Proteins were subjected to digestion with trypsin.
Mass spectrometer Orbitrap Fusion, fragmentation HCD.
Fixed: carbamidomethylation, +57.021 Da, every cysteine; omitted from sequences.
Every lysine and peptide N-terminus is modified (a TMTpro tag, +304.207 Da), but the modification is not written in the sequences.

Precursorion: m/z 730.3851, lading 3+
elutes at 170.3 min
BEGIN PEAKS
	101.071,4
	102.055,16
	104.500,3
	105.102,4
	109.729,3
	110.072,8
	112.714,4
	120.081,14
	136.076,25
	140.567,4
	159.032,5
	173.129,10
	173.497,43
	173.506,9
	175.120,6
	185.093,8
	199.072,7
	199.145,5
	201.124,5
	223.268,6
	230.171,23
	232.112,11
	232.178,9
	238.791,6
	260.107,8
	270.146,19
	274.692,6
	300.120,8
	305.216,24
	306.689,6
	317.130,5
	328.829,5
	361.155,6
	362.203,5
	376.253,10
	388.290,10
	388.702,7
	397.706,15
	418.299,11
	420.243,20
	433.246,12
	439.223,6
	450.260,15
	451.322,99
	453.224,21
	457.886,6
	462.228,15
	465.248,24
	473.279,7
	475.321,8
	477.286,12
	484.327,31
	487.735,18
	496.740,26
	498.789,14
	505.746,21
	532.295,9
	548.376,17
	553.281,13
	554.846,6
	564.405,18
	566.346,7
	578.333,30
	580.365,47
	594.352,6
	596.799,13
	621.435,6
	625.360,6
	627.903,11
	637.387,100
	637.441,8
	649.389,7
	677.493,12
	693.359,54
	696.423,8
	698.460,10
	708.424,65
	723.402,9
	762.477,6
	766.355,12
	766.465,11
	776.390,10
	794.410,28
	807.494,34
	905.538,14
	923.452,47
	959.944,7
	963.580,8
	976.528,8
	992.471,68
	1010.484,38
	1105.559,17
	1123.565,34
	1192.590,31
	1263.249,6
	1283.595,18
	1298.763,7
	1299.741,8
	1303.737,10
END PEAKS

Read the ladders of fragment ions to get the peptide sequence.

The precursor sits at m/z 730.3851 with charge 3+, so the neutral mass is 2188.133 Da.

Here is the y series, read from the C-terminus and starting from water plus a proton (19.018):
y1 451.322: +432.304 = K(+304.21)
y2 580.365: +129.043 = E
y3 637.387: +57.022 = G
y4 708.424: +71.037 = A
y5 807.494: +99.070 = V
Last y ion to MH+: 1381.65 = an unassigned stretch

Starting from a proton (1.007), the b series reads from the N-terminus:
b1 465.248: +464.241 = C(+57.02) with the terminal +304.21
b2 578.333: +113.085 = L/I
b3 693.359: +115.026 = D
b4 794.410: +101.051 = T
b5 923.452: +129.042 = E
b6 1010.484: +87.032 = S
b7 1123.565: +113.081 = L/I
b8 1283.595: +160.030 = C(+57.02)

Between the cleavages of b 1283.595 and y 807.494, by the precursor mass: 99.06 = V

The spectrum matches CIDTESLCVVAGEK, whose calculated mass is 2188.136 Da. The steps do not tell L from I, so the letters chosen there are not shown by the ladders.

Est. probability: 99%
What each peak is:
102.055 → imm. E
173.129 → internal-SL-CO
199.145 → internal-VV
201.124 → internal-SL
232.112 → internal-CV-CO
260.107 → internal-CV
305.216 → whole tag
361.155 → internal-SLC
451.322 → y1
465.248 → b1
578.333 → b2
580.365 → y2
637.387 → y3
693.359 → b3
708.424 → y4
776.390 → b4-H2O
794.410 → b4
807.494 → y5
923.452 → b5
992.471 → b6-H2O
1010.484 → b6
1105.559 → b7-H2O
1123.565 → b7
1283.595 → b8